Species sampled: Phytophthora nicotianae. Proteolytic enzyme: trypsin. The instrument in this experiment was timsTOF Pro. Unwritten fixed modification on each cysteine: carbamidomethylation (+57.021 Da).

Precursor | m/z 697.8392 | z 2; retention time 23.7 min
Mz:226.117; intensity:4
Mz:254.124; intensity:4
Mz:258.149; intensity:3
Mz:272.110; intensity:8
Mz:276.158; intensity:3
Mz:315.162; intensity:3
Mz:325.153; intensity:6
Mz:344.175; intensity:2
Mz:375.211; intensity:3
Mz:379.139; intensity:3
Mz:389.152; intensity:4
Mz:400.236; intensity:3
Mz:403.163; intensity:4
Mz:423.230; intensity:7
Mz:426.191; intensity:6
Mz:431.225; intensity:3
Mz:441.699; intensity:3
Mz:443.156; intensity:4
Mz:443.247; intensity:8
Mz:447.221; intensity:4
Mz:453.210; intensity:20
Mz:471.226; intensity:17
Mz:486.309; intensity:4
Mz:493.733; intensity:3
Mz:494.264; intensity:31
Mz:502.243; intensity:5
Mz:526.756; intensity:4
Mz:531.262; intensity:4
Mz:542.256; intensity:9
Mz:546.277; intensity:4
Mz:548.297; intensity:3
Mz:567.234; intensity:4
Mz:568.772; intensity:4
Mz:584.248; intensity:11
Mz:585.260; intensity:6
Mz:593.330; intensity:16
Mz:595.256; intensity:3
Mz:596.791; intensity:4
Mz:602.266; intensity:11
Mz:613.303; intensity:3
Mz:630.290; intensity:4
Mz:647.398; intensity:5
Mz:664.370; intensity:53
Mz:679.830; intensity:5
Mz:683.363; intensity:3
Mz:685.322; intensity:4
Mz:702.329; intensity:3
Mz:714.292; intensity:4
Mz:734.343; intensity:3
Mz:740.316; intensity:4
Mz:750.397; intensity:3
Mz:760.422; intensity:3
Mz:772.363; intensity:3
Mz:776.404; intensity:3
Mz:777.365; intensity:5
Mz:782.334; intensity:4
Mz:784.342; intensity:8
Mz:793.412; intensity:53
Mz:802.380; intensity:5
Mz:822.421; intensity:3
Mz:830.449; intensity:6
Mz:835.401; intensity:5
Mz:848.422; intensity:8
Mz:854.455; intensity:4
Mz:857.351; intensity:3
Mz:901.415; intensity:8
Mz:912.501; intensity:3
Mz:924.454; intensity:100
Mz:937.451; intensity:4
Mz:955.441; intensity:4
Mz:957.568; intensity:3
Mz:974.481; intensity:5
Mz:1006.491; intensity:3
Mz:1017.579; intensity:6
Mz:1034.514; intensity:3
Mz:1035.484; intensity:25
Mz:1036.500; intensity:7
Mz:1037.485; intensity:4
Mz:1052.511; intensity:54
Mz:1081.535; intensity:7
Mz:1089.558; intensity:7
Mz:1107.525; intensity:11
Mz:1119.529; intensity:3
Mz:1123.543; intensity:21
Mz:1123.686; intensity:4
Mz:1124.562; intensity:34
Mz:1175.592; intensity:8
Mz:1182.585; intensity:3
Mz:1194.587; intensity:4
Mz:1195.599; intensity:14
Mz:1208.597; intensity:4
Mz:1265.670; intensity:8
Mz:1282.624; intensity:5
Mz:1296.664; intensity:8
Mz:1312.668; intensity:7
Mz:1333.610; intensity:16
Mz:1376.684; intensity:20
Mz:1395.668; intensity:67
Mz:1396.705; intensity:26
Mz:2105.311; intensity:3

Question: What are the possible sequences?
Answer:
1) EAAAQMEAVAFEK: 0.99

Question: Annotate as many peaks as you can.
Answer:
* 276.158 = y2+
* 423.230 = y3+
* 494.264 = y4+
* 593.330 = y5+
* 664.370 = y6+
* 793.412 = y7+
* 924.454 = y8+
* 1052.511 = y9+
* 526.756 = y9++
* 1123.543 = y10+
* 1194.587 = y11+
* 471.226 = b5+
* 602.266 = b6+
* 901.415 = b9+
* 1119.529 = b11+
* 258.149 = y2-H2O+
* 1034.514 = y9-H2O+
* 1035.484 = y9-NH3+
* 325.153 = b4-H2O+
* 453.210 = b5-H2O+
* 584.248 = b6-H2O+
* 714.292 = b7-NH3+
* 784.342 = b8-H2O+
* 955.441 = b10-NH3+
* 389.152 = int(QME)

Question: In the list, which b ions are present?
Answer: b5, b6, b9 and b11.

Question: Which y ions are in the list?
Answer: y2, y3, y4, y5, y6, y7, y8, y9, y10 and y11.

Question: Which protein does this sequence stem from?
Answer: Coiled-coil domain-containing protein 40 (L915_04004, W2HDN9), residues 274 to 286; the same sequence is also encoded elsewhere (other genes: 4).

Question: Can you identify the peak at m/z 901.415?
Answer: Peak m/z 901.415 -> b9+: the first 9 residues (EAAAQMEAV), charge 1+.